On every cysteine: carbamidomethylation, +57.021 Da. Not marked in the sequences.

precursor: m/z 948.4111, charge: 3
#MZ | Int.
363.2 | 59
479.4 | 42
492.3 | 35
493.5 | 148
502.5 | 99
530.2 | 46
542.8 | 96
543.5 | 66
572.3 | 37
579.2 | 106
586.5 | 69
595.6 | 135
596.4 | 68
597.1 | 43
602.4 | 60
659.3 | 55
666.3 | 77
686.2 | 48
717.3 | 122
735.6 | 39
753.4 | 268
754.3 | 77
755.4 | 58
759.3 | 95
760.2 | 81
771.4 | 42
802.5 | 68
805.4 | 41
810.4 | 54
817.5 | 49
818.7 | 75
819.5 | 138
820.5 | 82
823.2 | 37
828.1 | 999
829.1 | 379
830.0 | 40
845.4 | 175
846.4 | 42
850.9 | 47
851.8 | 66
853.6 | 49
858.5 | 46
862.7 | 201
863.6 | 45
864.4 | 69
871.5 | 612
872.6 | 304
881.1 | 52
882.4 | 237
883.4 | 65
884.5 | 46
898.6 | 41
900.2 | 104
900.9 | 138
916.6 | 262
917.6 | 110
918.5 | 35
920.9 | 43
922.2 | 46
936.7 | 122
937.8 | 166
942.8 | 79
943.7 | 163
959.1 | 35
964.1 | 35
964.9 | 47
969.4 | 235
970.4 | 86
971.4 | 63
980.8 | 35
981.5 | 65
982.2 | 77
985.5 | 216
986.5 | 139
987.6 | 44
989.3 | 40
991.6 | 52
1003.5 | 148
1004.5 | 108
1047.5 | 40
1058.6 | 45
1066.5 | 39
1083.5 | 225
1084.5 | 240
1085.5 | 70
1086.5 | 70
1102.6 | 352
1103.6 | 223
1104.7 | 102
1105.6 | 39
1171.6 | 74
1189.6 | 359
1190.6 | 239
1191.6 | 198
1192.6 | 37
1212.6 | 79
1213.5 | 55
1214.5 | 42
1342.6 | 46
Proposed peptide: KASSDLDQASVSPSEEENSESSSESEK, confident, 99%
Share of listed intensity explained: 58%; Bond coverage: 16 of 26; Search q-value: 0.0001; Taxon: Homo sapiens; Measured neutral mass: 2842.211 Da; Order not fixed by the main ion series: K1-L6, P13-E16, S25-K27
Labelled peaks:
- 363.2: y3
- 492.3: y4
- 502.5: b10++
- 579.2: y5
- 595.6: b12++
- 602.4: b6
- 666.3: y6
- 717.3: b7
- 753.4: y7
- 754.3: y7 iso1
- 828.1: y15++
- 845.4: b8
- 846.4: b8 iso1
- 871.5: y16++
- 881.1: b17++
- 882.4: y8
- 883.4: y8 iso1
- 916.6: b9
- 917.6: b9 iso1
- 920.9: y17++
- 937.8: b18++
- 969.4: y9
- 970.4: y9 iso1
- 981.5: b19++
- 985.5: b10-H2O
- 986.5: b10-H2O iso1
- 1003.5: b10
- 1004.5: b10 iso1
- 1083.5: y10
- 1084.5: b11-H2O
- 1102.6: b11
- 1103.6: b11 iso1
- 1171.6: b12-H2O
- 1189.6: b12
- 1190.6: b12 iso1
- 1212.6: y11
- 1213.5: y11 iso1

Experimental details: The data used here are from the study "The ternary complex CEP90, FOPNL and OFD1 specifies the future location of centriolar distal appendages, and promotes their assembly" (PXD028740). Organism(s): Homo sapiens. Experimental condition: strain: HEK293 Flp-In T-REx; material: centrosome-nucleus complexes; extract: streptavidin pull-down (BioID). The proteins were cleaved with trypsin. Fragmentation: CID; instrument: Orbitrap Fusion. Expect fragment mass errors of up to 0.5 m/z.